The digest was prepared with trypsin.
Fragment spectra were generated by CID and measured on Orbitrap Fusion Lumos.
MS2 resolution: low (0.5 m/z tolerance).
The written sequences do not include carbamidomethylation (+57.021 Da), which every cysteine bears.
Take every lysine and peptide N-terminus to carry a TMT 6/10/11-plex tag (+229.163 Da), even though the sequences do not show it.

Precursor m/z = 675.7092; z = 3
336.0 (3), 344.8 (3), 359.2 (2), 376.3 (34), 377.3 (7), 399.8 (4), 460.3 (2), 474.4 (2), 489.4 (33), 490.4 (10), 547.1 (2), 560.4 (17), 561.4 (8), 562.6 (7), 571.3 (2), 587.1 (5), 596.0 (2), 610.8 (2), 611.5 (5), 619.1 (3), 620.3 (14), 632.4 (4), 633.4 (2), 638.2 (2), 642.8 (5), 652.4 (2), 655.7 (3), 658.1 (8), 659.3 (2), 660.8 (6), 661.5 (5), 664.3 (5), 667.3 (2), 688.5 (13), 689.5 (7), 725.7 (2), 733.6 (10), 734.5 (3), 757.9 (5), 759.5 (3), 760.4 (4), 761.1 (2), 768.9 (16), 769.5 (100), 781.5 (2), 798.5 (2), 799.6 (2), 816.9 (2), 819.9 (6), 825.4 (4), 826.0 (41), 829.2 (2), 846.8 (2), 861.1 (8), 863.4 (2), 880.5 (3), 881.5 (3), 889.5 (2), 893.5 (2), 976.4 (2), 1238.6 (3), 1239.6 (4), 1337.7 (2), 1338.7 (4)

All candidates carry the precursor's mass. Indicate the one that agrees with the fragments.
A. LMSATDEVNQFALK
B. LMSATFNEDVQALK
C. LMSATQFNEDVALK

Final answer: B, LMSATFNEDVQALK. Per candidate, the matched b and y ions number 7 for A, 11 for B and 9 for C.

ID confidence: confident, 99%
Annotated peaks:
m/z 376.3: y1
m/z 489.4: y2
m/z 560.4: y3
m/z 688.5: y4
m/z 344.8: y4 2+
m/z 474.4: b2
m/z 561.4: b3
m/z 632.4: b4
m/z 880.5: b6
m/z 1238.6: b9
m/z 620.3: b9 2+
m/z 1337.7: b10
m/z 768.9: b12 2+
m/z 733.6: b11 2+ or b5
m/z 377.3: y1 M+1
m/z 490.4: y2 M+1
m/z 689.5: y4 M+1